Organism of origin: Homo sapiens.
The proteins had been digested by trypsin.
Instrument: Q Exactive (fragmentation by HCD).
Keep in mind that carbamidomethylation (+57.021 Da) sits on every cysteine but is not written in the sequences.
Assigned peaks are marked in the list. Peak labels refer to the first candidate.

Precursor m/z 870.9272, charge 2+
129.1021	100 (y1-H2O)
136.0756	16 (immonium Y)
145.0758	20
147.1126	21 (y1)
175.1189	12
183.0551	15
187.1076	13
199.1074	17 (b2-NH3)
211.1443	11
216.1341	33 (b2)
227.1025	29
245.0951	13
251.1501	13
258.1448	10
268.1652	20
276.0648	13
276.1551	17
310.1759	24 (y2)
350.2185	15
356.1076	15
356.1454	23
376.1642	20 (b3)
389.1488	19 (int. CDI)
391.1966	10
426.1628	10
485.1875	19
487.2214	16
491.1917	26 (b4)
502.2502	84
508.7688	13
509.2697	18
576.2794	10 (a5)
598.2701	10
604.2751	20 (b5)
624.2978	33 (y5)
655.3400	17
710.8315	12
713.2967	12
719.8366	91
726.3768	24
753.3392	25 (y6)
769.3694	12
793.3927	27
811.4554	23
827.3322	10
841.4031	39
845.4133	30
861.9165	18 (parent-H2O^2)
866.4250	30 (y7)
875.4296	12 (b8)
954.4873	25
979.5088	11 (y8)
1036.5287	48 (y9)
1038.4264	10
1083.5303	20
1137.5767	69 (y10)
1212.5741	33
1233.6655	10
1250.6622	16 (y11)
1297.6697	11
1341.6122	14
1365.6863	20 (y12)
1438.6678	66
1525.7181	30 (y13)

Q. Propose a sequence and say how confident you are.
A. SKCDITGLLEGQEYK [99%]

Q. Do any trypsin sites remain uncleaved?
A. It contains 1, located after K2.

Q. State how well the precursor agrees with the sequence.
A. m/z (calc) = 870.9273; error = -0.1 ppm.

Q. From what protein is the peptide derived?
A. Titin (TTN, Q8WZ42), residues 16179 to 16193.

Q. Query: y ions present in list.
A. y1, y2, y5, y6, y7, y8, y9, y10, y11, y12 and y13.